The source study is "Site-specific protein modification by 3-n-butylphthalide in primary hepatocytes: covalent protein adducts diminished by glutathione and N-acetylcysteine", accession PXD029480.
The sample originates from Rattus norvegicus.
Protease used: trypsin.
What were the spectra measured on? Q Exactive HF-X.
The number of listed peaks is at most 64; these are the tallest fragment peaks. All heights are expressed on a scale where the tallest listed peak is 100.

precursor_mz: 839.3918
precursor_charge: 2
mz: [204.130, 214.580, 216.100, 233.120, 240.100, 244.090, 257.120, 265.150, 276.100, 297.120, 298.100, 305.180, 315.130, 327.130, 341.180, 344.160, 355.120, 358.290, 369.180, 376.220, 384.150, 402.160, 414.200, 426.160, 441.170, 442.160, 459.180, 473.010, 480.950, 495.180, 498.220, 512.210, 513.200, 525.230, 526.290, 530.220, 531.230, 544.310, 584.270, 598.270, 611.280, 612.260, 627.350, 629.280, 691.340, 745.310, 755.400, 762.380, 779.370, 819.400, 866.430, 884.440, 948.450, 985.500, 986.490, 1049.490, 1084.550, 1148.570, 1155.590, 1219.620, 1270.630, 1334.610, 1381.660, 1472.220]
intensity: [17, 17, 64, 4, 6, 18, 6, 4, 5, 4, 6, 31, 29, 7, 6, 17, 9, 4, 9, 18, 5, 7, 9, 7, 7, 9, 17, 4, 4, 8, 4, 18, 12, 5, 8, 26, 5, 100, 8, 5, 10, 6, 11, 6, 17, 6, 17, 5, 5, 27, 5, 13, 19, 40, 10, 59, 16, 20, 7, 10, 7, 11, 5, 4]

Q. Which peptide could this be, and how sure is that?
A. SQQDAVTEGAM(+15.99)PAATGK
How sure: 99%
Competing matches: none in contention

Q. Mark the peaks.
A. y6 544.310, b2 216.100, y11 1049.490, y11-CH4SO 985.500, y3 305.180, QDA internal 315.130, y9 819.400, b5 530.220, y12 1148.570, y10 948.450, y4 376.220, b5-H2O 512.210, QD internal 244.090, b3 344.160, y7 691.340, y9-CH4SO 755.400, b4 459.180, y10-CH4SO 884.440, b5-NH3 513.200, y14 1334.610, b6-H2O 611.280, y13 1219.620, QDAV internal 414.200, b4-NH3 442.160, y6-H2O 526.290, b4-H2O 441.170, b3-NH3 327.130, y14-CH4SO 1270.630, b6 629.280, b6-NH3 612.260, PAAT internal 341.180, y8 762.380, GAM(+15.99) internal 276.100

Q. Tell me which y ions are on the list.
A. y3, y4, y6, y7, y8, y9, y10, y11, y12, y13 and y14.